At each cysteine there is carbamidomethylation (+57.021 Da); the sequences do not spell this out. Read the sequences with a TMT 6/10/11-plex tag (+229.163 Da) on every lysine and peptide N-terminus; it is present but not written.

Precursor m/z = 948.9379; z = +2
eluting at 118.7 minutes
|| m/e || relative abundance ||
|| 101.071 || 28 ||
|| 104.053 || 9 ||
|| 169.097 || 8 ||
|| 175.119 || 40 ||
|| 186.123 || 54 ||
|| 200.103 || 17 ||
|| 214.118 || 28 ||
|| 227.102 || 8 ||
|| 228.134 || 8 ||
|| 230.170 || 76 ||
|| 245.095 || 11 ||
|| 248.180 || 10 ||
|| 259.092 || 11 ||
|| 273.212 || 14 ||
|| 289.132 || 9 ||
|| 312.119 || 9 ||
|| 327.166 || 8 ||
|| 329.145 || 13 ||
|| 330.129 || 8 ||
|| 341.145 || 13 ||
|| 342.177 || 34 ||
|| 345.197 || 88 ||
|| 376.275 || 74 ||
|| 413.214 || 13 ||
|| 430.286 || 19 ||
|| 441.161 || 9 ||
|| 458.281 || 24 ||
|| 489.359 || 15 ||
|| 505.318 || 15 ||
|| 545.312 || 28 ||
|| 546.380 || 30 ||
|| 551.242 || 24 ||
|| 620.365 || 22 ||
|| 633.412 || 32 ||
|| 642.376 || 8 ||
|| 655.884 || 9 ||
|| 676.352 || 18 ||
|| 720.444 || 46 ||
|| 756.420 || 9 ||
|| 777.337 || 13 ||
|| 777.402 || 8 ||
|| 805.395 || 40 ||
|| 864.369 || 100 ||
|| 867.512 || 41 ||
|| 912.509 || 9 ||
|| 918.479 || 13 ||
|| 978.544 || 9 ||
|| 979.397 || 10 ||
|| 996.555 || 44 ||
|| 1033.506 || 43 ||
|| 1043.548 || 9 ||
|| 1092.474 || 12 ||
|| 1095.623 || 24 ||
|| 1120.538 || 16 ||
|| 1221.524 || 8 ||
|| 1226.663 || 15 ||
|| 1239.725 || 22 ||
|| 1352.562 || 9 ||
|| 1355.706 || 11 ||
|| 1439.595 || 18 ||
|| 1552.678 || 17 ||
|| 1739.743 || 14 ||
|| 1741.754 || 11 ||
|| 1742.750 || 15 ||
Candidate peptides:
1) DISMEIDSPENMMR (almost certain)
Modified residues: only the fixed ones; Theoretical neutral mass: 1895.8630 Da; Intensity explained: 46%; Bonds covered: 10 of 13; Precursor neutral mass: 1895.861 Da; Order not shown by the fragments: P9-E10, N11-M13
Assignments: y7+ 864.37; b1+ 345.20; intact tag 230.17; b7+ 1033.51; y1+ 175.12; b5+ 805.40; b3+ 545.31; y4+ 551.24; b2+ 458.28; a2+ 430.29; y12+ 1439.60; b4+ 676.35; y13+ 1552.68; b8+ 1120.54; b6+ 918.48; y6+ 777.34; internal PEN 341.15; y9+ 1092.47; y8+ 979.40; y2-NH3+ 289.13; imm. M 104.05; y11+ 1352.56; y10+ 1221.52; a5+ 777.40

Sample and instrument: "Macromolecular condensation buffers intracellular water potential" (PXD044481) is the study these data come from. Sample species: Mus musculus. Experimental condition: material: primary lung fibroblasts; tmt channels: control, hypoosmotic, hyperosmotic, low temperature, high temperature (duplicates) mixed in one run. Peptides were generated by digestion with trypsin. Mass spectrometer: Q Exactive. Fragmentation method: HCD.